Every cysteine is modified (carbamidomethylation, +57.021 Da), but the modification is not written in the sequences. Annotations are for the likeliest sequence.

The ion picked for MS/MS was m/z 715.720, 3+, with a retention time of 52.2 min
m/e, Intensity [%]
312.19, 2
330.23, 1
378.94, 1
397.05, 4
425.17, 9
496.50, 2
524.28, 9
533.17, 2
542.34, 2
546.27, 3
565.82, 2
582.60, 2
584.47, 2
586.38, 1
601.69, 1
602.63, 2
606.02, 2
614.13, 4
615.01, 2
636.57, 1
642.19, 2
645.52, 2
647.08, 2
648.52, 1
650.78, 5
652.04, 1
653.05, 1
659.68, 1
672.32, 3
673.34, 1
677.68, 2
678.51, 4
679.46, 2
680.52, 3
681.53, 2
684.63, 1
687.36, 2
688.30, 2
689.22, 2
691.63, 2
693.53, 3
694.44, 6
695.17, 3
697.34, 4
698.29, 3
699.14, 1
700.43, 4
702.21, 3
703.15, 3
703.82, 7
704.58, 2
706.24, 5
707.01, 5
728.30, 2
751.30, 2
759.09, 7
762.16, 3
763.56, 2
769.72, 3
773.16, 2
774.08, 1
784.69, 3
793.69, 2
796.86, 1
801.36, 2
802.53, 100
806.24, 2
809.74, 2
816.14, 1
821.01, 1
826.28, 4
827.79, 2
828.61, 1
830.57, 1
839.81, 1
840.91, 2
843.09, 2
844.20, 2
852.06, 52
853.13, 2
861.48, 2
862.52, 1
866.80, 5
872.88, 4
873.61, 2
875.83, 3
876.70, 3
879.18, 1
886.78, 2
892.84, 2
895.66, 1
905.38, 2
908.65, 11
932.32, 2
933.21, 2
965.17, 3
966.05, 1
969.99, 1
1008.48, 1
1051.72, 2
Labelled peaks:
y10++: 565.82
y13++: 694.44
y14++: 759.09
y15++: 802.53
y16++: 852.06
y17++: 908.65
y18++: 965.17
b4-H2O: 425.17
b5-H2O: 524.28
Best hit: ESLLVSESGIGSLEHLTFVK [99%]
PTMs: none
Calculated mass: 2144.1365 Da
Source protein: Indole-3-glycerol phosphate synthase (trpC, A3F3G7)
Protein positions: 202-221
Species: Bacillus subtilis
Neutral mass: 2144.138 Da
Residues the ladder does not order: E1-S2, S8-I10, G11-K20

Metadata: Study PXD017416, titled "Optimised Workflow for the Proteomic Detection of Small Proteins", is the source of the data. The sample analysed here came from Bacillus subtilis subsp. subtilis str. 168. Sample conditions: strain: 168 trp+; material: cells (intracellular proteins); extract: Lys-C digest; method: LTQ Orbitrap Elite, CID. The data were collected using CID fragmentation. Fragment m/z values are accurate only to about 0.5.